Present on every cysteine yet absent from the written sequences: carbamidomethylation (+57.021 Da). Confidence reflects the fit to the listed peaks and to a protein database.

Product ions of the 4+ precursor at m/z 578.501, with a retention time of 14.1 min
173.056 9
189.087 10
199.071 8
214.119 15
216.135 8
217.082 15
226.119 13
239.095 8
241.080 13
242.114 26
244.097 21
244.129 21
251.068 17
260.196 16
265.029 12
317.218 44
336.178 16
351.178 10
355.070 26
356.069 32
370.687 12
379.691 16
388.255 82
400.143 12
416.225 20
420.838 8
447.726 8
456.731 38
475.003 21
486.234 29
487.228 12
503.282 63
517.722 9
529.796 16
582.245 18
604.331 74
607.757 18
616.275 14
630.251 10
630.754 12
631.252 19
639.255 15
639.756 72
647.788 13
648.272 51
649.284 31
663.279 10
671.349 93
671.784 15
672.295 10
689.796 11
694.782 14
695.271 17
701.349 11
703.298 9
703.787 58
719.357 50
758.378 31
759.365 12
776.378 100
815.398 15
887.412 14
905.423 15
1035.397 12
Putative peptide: KDQGGYTM[+15.9949]HQ[+0.9840]DQEGDTDAGLK
Confidence: 90%
Also possible: KDQGGYTMH[+15.9949]Q[+0.9840]DQEGDTDAGLK (confidence 5%)
Modifications: oxidation on M8 and deamidation on Q10
Elemental formula: C93H143N27O40S
Intensity explained: 53%
Bonds covered: 13 of 20
Protein: Microtubule-associated protein tau (MAPT, P10636)
Organism: Homo sapiens
Precursor neutral mass: 2309.975 Da
Fragment ions for the first candidate:
y8: 776.38
y4: 388.26
y6: 604.33
b11(2+): 639.76
y5: 503.28
b12(2+): 703.79
y7: 719.36
y3: 317.22
b5: 486.23
b2: 244.13
b10(2+): 582.25
b12-17(2+): 695.27
y2: 260.20
y8-18(2+): 379.69
y9: 905.42
int(DT): 217.08
y9-18: 887.41
b12-18(2+): 694.78
b2-18: 226.12
b11-18(2+): 630.75
y7-18: 701.35
int(DT-28): 189.09
y7-18(2+): 351.18
b9(2+): 517.72
int(GD): 173.06
int(DT-18): 199.07
a2: 216.14

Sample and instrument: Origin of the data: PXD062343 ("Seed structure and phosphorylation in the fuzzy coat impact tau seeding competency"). Species sampled: Homo sapiens. The study asks how tau filament core structure and phosphorylation of the disordered fuzzy coat affect tau seeding in primary neurons and mice. For the proteomics part, tau was phosphorylated in vitro with single kinases (CK1 delta, GSK3 beta, SAPK4) or a combination of all three. Excised gel bands were analysed by LC-MS/MS to map phosphorylation sites against untreated tau, with one run per treatment. The sample: treatment: CK1 delta kinase. Protein cleavage by trypsin. Instrument = Orbitrap Exploris 480; fragmentation = HCD.